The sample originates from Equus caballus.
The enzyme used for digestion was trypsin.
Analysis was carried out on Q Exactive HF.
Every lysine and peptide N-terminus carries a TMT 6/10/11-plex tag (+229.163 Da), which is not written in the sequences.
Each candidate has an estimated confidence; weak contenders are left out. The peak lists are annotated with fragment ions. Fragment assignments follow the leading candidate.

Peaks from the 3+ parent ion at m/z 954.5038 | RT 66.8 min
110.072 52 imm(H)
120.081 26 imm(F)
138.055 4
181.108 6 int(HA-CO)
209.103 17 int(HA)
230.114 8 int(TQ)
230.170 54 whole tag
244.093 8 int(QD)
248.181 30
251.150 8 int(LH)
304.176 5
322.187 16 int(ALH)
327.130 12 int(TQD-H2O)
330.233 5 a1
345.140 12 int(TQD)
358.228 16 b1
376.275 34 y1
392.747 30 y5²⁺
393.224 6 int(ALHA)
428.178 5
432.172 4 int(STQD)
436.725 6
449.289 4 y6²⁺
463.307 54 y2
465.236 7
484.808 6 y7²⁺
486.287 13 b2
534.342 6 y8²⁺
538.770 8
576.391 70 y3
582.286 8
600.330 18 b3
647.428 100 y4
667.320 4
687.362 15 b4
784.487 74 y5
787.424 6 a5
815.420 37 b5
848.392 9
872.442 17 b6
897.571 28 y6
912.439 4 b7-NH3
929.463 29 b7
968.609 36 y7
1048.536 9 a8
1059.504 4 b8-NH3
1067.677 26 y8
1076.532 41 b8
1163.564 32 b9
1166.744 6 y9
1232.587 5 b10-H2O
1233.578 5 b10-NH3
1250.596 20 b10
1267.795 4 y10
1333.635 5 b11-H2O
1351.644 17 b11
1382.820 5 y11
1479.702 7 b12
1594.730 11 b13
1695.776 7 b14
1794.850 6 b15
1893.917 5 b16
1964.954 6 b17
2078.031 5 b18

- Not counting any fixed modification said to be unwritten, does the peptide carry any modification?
  No modification to report.

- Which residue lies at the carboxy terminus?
  That is lysine (K).

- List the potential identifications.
  QQNSQGGFSSTQDTVVALHALSK (0.99)

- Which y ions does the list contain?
  y1, y2, y3, y4, y5, y6, y7, y8, y9, y10 and y11.

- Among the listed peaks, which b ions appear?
  b1, b2, b3, b4, b5, b6, b7, b8, b9, b10, b11, b12, b13, b14, b15, b16, b17 and b18.